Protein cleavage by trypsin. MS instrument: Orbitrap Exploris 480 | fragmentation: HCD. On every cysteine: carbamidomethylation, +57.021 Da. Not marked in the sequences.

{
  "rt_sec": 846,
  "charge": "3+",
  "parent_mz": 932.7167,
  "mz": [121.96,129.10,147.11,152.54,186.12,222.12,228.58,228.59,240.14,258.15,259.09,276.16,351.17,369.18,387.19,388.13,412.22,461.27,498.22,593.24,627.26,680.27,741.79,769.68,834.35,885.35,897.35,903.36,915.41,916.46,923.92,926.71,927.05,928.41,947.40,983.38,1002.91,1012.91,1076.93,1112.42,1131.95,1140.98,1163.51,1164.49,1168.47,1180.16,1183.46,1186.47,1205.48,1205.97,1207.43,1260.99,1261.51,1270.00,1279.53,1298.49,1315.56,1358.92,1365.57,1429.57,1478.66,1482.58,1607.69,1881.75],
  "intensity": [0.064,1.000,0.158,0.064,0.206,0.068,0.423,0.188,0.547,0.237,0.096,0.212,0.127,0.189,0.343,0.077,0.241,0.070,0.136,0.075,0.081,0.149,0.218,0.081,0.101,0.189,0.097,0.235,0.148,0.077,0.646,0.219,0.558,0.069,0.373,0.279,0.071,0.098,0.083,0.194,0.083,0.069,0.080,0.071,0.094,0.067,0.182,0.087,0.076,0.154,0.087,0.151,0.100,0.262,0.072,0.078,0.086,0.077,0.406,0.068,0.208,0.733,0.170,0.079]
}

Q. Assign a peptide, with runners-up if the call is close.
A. EKEEEEEPEGKPSDAESSESSDDEK (very high, 99%)

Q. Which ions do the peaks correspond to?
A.
y1-H2O: 129.10
y1: 147.11
GK internal: 186.12
b2-H2O: 240.14
b2: 258.15
EE internal: 259.09
y2: 276.16
b3-H2O: 369.18
b3: 387.19
EEE internal: 388.13
PEGK internal: 412.22
b4-H2O: 498.22
y5: 593.24
b5-H2O: 627.26
y6: 680.27
y14++: 741.79
y16++: 834.35
b7-H2O: 885.35
b7: 903.36
precursor-H2O+++: 926.71
precursor-NH3+++: 927.05
y18++: 947.40
y9: 983.38
y19-H2O++: 1002.91
y10: 1112.42
y21-H2O++: 1131.95
b10-H2O: 1168.47
y11: 1183.46
b10: 1186.47
y22++: 1205.48
b23++: 1260.99
y23++: 1270.00
y12: 1298.49
y14: 1482.58

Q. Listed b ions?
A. b2, b3, b7, b10 and b23.

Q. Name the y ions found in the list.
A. y1, y2, y5, y6, y9, y10, y11, y12, y14, y16, y18, y22 and y23.